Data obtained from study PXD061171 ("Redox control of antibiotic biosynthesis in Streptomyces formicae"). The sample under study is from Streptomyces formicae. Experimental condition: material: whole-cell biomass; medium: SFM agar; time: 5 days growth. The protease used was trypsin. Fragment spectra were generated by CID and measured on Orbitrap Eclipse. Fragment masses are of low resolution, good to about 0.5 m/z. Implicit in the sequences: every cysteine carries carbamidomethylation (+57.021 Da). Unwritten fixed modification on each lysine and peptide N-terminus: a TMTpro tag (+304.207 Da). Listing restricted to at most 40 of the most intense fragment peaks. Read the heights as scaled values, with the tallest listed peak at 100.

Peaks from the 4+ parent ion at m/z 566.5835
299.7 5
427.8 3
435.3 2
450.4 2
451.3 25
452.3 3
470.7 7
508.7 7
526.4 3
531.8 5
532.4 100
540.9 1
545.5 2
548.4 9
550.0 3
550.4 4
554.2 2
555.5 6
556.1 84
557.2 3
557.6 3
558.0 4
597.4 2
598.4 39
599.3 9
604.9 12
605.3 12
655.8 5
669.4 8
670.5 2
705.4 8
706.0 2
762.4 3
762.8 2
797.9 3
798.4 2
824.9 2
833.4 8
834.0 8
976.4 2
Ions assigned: y1 451.3 | y2 598.4 | y3 669.4 | y5²⁺ 427.8 | b6²⁺ 655.8 | b7²⁺ 705.4 | b8²⁺ 762.4 | b9²⁺ 797.9 | b10²⁺ 833.4 | y11-H2O³⁺ 604.9 | y1 isotope 452.3 | y3 isotope 670.5
Top hit: EVTKDEVNAAFK (high, 99%)
PTMs: only the fixed ones | Molecular formula: C83[13C]21H170N18[15N]6O30 | Calculated mass: 2262.3041 Da | Mass error: +0.3 ppm | Share of listed intensity explained: 29% | Cleavages seen: 6 of 11 | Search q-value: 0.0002 | Source protein: NAD-dependent glyceraldehyde-3-phosphate dehydrogenase (KY5_1871c, A0A291Q5A1) | Species: Streptomyces formicae | Order not fixed by the main ion series: E1-E6